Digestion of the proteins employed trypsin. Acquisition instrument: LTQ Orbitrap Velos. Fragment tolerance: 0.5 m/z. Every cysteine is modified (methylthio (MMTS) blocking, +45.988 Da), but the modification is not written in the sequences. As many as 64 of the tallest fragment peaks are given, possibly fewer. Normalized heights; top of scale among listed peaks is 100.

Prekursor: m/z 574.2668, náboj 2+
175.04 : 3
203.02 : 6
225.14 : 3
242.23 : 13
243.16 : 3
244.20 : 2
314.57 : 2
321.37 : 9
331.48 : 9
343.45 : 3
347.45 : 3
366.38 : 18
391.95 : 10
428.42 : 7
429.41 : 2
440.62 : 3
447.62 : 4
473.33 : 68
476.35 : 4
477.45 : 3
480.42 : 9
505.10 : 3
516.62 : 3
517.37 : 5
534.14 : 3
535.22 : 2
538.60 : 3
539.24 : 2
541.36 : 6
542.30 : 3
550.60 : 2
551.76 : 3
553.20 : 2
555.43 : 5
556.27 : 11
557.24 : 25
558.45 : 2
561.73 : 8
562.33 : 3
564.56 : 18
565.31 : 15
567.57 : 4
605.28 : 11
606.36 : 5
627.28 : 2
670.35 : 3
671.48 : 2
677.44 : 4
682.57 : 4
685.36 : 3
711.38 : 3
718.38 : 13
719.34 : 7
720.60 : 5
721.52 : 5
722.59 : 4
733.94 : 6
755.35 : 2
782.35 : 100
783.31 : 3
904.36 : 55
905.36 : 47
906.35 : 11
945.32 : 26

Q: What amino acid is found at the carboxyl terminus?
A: R (arginine).

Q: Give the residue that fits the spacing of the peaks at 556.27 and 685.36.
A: The two peaks differ by 129.09; this matches glutamate (E), residue mass 129.04.

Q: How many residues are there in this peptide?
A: 9 amino acid residues.

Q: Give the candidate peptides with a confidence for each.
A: {"AMYPEYFAR": "99%"}

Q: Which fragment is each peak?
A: 203.02 b2; 391.95 y6^2+; 473.33 y7^2+; 556.27 y4; 685.36 y5; 755.35 b6; 782.35 y6; 783.31 y6 isotope; 945.32 y7

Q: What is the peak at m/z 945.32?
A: The peak at m/z 945.32 is the ion y7, which here means the last 7 residues (YPEYFAR), charge 1+.

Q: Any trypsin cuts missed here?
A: Missed cleavages: none.